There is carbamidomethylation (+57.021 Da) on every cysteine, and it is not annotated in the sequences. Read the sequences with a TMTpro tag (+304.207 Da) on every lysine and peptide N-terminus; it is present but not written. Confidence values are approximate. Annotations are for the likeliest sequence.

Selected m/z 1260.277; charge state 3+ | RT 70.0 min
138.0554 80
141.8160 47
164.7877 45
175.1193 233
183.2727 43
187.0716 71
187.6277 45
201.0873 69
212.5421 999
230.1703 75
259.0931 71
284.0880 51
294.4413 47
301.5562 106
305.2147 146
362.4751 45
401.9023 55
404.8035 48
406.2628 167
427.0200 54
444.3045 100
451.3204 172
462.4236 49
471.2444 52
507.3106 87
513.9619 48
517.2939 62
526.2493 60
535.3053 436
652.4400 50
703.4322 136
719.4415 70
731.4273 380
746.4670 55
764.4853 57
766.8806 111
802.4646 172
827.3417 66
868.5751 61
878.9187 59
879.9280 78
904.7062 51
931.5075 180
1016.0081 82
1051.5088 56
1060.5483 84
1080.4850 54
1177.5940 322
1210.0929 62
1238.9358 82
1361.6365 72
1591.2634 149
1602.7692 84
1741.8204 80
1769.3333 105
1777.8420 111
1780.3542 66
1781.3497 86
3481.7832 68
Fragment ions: 175.1193 is y1, 444.3045 is y3, 766.8806 is y12++, 879.9280 is y14++, 406.2628 is b1, 535.3053 is b2, 731.4273 is b4, 802.4646 is b5, 931.5075 is b6, 1060.5483 is b7, 1361.6365 is b10, 1602.7692 is b13, 471.2444 is y7-H2O++, 1741.8204 is y14-NH3, 517.2939 is b2-H2O, 507.3106 is a2, 703.4322 is a4, 526.2493 is int PVAEE, 305.2147 is cleaved tag
Proposed sequence: TEPVAEEGEDAVAM[Oxidation]LSAPETLTEEEQEELRR [90%]
Backbone bonds with an ion: 12 of 30 | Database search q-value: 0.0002 | Protein: Tumor protein D52 (Tpd52, A0ABK0LBP7) | Residues: 149-179 | Taxon: Rattus norvegicus | Precursor neutral mass: 3777.809 Da

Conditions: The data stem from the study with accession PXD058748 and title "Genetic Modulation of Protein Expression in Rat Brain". Species: Rattus norvegicus. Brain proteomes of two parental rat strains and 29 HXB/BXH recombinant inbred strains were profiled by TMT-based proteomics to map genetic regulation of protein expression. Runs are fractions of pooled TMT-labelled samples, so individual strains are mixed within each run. Recorded for this sample: material: whole brain. The digest was prepared with trypsin. Acquisition details: instrument Orbitrap Fusion, fragmentation HCD.